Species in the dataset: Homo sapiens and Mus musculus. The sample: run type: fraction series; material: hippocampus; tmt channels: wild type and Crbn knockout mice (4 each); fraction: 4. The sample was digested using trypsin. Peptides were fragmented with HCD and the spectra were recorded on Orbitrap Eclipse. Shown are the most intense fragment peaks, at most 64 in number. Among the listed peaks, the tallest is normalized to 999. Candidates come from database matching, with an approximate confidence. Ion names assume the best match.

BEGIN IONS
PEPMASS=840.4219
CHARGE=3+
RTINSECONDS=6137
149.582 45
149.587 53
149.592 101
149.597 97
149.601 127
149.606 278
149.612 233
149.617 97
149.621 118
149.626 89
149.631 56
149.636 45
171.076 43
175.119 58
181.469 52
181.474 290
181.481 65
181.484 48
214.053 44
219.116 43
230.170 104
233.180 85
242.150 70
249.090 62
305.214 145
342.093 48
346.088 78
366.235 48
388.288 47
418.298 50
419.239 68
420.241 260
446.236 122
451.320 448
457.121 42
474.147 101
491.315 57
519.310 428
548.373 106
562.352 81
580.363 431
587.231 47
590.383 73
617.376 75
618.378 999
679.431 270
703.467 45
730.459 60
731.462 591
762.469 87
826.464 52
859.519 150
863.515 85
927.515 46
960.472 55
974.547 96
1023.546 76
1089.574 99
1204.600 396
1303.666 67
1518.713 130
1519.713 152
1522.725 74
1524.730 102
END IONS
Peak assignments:
y1 +K[+304.2071]	451.320
y2 +E	580.363
y3 +V	679.431
y4 +M[+15.9949]	826.464
y5 +T	927.515
b1 +[+304.2071]-D	420.241
b2 +V	519.310
b3 +V	618.378
b4 +I	731.462
b5 +Q	859.519
b6 +D	974.547
b7 +D	1089.574
b8 +D	1204.600
b9 +V	1303.666
y2-H2O	562.352
y4-CH4SO	762.469
y5-CH4SO	863.515
y6-CH4SO	1023.546
a2	491.315
a3	590.383
a4	703.467
internal IQ	242.150
internal TM[+15.9949]	249.090
internal DDD	346.088
internal QDDD	474.147
intact tag	305.214
Candidate: [+304.2071]-DVVIQDDDVEC[+57.0215]TM[+15.9949]VEK[+304.2071]
Reliability: high
Calculated mass: 2518.2428 Da
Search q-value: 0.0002
Order not shown by the fragments: E10-C11